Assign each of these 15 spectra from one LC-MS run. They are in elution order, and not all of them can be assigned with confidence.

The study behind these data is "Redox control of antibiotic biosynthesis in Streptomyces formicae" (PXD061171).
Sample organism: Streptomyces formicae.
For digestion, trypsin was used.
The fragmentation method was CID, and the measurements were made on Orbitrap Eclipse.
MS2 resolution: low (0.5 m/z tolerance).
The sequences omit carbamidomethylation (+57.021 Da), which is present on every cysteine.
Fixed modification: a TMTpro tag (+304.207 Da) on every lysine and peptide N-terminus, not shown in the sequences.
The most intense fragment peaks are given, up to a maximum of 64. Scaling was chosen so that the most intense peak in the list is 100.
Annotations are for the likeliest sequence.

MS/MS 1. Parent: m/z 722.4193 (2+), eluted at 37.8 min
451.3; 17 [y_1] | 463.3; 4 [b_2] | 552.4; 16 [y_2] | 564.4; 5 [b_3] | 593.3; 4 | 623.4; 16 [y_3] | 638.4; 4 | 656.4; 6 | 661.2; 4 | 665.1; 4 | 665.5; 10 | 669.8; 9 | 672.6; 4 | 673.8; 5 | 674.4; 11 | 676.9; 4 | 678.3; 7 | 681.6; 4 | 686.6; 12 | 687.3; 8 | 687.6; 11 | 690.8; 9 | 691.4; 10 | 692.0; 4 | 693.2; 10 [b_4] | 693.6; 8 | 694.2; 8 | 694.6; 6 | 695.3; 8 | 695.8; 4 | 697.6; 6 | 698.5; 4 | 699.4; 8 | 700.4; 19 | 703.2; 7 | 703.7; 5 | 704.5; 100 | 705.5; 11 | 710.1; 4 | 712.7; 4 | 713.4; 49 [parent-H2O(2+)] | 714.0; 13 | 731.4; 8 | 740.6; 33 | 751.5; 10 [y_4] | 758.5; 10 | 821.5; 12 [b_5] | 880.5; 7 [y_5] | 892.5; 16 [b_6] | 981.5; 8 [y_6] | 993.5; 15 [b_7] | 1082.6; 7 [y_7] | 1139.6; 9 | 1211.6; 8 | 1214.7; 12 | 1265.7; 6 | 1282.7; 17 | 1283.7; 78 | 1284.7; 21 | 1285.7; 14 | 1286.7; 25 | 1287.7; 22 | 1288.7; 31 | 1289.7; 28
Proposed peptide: GTTEQATK
Match probability: 0.99

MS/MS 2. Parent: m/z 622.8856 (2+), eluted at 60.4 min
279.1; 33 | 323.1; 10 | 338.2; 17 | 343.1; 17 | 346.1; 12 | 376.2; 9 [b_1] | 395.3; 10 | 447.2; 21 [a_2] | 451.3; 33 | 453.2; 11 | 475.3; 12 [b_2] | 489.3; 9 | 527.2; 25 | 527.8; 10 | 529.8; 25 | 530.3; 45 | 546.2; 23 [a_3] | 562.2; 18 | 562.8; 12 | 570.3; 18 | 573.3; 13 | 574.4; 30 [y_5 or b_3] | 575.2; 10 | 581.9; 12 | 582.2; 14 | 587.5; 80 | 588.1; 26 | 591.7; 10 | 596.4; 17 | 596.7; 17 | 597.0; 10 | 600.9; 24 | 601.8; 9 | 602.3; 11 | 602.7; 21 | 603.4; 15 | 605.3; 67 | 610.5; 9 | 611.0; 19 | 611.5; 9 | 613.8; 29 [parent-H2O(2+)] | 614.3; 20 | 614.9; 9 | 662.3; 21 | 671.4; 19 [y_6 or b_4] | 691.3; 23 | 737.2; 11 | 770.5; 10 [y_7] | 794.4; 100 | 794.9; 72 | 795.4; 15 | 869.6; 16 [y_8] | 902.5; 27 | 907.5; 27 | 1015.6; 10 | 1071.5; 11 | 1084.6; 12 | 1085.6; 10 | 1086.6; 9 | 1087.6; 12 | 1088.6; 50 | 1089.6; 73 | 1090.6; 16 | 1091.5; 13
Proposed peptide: AVVPQITGR
Match probability: 0.30

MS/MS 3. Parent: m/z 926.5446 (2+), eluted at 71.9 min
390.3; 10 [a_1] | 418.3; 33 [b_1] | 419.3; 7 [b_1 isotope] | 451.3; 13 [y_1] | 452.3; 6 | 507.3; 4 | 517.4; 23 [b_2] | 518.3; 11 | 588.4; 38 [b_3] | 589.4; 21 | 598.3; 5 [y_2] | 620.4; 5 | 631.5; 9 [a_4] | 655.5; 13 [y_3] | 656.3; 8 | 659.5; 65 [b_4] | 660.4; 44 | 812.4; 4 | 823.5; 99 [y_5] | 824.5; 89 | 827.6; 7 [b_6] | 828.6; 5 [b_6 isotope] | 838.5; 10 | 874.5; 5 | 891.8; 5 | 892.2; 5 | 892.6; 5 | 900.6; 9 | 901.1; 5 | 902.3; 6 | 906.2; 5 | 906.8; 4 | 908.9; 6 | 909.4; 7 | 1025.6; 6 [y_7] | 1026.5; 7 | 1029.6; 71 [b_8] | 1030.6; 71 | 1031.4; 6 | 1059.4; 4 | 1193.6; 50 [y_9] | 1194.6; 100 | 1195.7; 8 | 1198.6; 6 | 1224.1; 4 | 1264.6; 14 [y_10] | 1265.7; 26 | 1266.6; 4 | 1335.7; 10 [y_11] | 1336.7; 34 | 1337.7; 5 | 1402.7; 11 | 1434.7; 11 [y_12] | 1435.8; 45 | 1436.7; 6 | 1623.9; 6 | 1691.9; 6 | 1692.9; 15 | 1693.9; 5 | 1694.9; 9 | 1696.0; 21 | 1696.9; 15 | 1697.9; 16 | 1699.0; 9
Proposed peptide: IVAAPASDPAGFK
Match probability: 0.99

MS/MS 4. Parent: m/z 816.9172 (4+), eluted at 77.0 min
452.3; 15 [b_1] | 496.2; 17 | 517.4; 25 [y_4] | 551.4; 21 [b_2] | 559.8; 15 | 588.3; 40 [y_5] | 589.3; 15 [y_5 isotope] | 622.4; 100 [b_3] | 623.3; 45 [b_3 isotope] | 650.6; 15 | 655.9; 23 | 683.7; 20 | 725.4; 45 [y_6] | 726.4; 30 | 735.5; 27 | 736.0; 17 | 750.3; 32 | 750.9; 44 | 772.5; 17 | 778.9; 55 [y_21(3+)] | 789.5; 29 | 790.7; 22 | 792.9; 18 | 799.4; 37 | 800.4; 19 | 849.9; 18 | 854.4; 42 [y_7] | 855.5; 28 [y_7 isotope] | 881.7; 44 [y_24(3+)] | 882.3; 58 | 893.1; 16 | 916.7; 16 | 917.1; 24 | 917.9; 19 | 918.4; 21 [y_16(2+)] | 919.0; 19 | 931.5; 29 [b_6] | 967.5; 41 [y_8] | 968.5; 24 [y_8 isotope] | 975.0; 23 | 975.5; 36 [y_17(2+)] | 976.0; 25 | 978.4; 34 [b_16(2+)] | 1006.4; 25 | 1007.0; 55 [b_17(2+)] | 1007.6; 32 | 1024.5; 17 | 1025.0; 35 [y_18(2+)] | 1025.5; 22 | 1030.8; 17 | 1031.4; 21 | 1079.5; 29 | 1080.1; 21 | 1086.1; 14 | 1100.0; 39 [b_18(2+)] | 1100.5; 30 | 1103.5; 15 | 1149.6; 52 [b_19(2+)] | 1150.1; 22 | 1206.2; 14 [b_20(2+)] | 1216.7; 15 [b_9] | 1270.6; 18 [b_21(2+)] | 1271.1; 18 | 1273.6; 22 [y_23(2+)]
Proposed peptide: FVAPPDEGVVN[Deamidated]HDSADGWVIEHATIQR
Match probability: 0.80
Competing matches: FVAPPDEGVVNHDSADGWVIEHATIQR via the M+1 peak (0.10)

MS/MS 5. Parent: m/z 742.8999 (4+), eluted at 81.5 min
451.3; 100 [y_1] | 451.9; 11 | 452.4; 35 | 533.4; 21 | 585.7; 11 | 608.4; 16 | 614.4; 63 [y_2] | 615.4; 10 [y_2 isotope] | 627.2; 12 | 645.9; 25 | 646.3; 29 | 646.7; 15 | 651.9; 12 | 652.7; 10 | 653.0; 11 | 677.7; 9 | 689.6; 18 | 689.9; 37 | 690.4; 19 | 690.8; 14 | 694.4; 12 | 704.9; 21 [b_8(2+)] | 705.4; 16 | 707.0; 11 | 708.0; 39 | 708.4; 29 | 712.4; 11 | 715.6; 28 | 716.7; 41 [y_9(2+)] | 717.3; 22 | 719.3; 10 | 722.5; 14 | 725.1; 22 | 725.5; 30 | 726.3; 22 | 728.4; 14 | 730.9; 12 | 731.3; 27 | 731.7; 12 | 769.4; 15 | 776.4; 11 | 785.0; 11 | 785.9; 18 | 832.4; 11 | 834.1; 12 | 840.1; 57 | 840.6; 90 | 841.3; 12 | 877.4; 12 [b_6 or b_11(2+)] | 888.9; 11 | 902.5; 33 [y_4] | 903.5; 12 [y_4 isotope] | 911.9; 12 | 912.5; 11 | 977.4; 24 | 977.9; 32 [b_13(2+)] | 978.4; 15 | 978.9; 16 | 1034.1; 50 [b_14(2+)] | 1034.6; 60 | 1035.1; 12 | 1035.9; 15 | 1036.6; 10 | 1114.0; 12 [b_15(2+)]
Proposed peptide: EGDGDVVKETDSLLCQYK
Match probability: 0.99

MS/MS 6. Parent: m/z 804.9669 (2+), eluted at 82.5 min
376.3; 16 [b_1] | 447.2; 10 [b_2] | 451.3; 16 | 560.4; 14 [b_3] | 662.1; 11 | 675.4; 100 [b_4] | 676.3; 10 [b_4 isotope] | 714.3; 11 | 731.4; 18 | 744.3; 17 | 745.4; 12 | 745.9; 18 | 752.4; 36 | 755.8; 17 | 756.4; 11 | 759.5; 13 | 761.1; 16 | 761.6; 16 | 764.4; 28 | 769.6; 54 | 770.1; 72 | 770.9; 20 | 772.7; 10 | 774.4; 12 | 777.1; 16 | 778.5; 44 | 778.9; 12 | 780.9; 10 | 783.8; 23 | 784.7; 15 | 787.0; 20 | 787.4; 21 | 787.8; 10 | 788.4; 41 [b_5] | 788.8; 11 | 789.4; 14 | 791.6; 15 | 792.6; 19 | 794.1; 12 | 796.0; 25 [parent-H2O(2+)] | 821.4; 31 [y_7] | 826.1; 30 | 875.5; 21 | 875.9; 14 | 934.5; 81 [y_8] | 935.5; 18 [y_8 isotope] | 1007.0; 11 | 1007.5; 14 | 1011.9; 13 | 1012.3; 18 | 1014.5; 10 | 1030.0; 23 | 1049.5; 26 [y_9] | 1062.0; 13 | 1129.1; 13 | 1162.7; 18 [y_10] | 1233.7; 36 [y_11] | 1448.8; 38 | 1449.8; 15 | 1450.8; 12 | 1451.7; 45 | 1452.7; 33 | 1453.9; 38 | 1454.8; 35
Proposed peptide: AALDIPYVVTSR
Match probability: 0.65

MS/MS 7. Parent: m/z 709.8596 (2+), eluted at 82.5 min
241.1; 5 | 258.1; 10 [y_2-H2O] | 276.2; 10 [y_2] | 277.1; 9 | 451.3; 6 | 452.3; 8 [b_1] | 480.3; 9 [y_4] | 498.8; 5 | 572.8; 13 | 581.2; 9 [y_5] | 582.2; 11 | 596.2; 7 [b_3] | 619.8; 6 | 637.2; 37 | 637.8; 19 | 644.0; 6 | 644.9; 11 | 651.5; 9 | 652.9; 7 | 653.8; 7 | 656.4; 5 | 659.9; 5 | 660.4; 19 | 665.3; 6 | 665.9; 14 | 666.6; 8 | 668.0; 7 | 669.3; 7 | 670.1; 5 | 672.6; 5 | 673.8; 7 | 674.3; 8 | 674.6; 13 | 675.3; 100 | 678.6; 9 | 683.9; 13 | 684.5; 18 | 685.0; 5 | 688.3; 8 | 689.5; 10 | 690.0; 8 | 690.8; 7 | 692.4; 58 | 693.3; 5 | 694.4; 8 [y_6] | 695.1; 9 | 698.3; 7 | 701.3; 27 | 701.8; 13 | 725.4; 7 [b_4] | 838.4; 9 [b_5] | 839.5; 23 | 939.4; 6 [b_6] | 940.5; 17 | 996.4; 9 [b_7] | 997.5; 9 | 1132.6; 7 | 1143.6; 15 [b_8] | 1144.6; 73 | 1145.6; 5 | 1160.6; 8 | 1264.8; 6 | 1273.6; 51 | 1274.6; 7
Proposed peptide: FGSELTGFEQ
Match probability: 0.90

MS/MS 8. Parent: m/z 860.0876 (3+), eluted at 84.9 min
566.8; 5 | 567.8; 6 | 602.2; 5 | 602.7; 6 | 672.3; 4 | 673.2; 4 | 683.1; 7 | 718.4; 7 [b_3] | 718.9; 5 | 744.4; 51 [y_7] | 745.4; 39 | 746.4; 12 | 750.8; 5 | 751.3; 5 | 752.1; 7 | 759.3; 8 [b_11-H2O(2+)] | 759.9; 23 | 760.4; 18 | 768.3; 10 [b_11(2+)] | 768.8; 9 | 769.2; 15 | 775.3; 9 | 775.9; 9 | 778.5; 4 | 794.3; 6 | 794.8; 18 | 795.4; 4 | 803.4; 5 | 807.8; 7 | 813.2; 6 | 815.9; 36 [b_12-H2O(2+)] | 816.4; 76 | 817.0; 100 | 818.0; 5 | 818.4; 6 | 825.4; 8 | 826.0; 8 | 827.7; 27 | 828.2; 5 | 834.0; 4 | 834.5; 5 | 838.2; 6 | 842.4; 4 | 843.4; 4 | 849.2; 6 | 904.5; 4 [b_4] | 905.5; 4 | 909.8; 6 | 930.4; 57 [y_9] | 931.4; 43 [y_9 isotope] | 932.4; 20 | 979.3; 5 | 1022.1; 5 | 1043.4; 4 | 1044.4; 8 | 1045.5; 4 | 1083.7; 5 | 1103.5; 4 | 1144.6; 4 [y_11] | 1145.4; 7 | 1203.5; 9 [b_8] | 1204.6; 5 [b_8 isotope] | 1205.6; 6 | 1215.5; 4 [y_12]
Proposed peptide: LWNWGNGACATIADPNSAAER
Match probability: 0.85

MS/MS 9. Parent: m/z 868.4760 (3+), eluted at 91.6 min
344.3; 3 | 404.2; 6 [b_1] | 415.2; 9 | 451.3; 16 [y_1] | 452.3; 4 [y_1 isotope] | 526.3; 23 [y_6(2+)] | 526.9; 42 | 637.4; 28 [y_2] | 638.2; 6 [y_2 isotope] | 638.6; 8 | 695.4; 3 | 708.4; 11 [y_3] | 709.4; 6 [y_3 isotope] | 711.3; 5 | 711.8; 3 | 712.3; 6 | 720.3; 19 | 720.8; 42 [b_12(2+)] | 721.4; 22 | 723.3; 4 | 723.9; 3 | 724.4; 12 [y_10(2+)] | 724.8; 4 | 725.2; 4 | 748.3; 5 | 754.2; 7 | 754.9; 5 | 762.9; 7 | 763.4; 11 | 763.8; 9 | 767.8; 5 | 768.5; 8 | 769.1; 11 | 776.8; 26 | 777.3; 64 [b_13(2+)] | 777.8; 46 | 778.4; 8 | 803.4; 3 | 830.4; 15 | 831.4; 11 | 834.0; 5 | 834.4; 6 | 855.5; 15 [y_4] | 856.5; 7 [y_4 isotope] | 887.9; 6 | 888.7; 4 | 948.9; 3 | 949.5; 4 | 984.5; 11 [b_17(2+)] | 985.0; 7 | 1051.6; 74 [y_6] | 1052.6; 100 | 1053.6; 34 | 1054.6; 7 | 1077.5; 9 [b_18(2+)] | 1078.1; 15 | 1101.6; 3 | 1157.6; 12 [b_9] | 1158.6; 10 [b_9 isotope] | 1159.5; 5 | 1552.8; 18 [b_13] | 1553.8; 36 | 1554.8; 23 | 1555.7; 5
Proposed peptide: VGPNGTPDDPQGIPVFAWK
Match probability: 0.90

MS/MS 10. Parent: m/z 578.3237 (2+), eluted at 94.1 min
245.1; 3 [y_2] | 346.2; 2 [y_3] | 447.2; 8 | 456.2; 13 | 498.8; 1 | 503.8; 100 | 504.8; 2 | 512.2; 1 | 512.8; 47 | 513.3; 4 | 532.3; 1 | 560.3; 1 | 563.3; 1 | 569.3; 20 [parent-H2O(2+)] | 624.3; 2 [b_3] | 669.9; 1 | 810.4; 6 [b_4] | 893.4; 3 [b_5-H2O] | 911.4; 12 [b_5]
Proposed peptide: AM[Oxidation]TWTLL
Match probability: 0.99

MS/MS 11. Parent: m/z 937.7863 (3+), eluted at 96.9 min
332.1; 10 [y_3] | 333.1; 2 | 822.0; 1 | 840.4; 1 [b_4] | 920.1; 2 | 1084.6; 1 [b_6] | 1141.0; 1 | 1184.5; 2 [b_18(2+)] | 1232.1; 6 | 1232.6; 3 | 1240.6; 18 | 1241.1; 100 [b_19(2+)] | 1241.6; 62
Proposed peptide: YWGEPFPIVYDEDGVAHSLPES
Match probability: 0.60

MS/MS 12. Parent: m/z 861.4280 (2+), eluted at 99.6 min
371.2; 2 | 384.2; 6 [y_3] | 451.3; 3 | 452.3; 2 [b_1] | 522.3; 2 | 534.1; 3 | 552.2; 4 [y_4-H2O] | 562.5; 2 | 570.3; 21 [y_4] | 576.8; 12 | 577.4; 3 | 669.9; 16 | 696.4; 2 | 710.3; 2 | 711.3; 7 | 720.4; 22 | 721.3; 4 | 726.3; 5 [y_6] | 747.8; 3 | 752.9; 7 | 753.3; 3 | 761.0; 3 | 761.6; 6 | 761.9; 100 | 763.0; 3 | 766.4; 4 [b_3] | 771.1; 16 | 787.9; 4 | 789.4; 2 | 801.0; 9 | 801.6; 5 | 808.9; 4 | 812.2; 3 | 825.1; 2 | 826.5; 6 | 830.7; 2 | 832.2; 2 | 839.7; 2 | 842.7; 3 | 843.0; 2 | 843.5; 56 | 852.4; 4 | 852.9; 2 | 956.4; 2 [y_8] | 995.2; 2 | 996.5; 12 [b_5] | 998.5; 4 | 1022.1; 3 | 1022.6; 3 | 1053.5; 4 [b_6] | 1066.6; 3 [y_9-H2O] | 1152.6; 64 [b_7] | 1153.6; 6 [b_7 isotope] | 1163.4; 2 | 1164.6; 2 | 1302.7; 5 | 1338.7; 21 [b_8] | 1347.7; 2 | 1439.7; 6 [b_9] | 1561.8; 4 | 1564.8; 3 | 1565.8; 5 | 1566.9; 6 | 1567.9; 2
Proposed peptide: FWQTEGVWTTY
Match probability: 0.99

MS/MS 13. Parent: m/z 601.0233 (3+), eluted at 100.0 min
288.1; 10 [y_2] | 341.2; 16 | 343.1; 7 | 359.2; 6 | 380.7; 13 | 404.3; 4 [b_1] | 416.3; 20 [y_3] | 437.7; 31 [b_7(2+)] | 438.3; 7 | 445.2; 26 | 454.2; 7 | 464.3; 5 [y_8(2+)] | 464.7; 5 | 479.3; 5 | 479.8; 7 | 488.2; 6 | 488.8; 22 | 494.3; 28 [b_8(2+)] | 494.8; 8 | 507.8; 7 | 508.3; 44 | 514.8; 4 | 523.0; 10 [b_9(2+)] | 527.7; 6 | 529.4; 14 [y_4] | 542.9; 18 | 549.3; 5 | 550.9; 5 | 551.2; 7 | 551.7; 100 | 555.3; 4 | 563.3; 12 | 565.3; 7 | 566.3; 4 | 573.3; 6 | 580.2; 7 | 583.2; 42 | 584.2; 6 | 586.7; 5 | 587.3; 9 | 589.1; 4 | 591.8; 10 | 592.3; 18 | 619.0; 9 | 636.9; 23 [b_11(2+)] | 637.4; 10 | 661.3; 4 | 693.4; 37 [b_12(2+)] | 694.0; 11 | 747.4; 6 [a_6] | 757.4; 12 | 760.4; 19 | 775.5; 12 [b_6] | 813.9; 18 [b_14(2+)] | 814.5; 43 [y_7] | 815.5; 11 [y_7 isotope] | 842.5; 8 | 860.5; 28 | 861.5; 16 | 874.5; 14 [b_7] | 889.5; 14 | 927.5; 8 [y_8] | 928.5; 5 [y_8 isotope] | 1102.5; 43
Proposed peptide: VAGDAGVLGDLLQIR
Match probability: 0.90

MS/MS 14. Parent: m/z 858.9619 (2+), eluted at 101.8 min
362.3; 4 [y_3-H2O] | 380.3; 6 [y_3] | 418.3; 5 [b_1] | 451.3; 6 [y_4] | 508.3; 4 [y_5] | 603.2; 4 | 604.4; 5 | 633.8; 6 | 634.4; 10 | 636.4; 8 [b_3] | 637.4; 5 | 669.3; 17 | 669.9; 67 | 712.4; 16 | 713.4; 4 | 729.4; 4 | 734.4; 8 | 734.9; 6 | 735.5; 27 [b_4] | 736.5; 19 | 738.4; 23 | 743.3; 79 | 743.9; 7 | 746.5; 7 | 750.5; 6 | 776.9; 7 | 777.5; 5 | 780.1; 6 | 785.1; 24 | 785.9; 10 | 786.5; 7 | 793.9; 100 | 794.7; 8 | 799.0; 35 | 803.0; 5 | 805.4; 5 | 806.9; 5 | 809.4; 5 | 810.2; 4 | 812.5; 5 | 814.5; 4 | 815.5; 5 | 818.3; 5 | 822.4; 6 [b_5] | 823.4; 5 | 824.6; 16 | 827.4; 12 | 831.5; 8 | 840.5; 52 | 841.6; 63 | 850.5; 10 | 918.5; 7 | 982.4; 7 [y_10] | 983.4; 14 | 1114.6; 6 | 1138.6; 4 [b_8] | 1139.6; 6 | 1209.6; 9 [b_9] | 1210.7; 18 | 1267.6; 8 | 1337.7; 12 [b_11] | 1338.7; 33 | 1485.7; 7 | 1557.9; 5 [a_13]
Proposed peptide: LFAVSSNDAGAFTL
Match probability: 0.90

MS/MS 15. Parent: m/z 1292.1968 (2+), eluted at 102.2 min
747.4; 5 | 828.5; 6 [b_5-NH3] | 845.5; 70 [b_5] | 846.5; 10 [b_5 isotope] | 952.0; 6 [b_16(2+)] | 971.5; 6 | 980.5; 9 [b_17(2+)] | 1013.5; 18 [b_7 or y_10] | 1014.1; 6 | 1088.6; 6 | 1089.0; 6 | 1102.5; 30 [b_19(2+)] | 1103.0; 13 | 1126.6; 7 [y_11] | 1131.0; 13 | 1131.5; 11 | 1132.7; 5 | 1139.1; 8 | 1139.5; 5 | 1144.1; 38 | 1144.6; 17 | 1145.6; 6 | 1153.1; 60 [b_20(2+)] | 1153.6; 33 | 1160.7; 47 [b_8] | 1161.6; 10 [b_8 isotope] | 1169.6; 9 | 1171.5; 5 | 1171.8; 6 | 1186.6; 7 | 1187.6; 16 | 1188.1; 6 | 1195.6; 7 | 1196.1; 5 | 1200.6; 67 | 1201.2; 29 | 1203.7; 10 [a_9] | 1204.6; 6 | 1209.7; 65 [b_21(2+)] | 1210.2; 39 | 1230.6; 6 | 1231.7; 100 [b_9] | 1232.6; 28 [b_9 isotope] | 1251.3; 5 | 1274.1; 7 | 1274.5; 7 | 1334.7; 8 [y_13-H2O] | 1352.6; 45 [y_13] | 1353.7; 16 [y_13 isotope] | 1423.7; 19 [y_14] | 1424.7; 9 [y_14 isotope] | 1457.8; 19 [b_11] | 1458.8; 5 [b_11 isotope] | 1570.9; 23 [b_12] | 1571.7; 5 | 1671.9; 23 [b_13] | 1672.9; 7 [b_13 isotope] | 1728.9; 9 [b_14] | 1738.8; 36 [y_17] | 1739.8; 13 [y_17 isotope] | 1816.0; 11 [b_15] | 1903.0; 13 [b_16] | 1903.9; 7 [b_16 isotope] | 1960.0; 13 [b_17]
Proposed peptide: AVVRDPAFAPELTGSSGPFTIF
Match probability: 0.99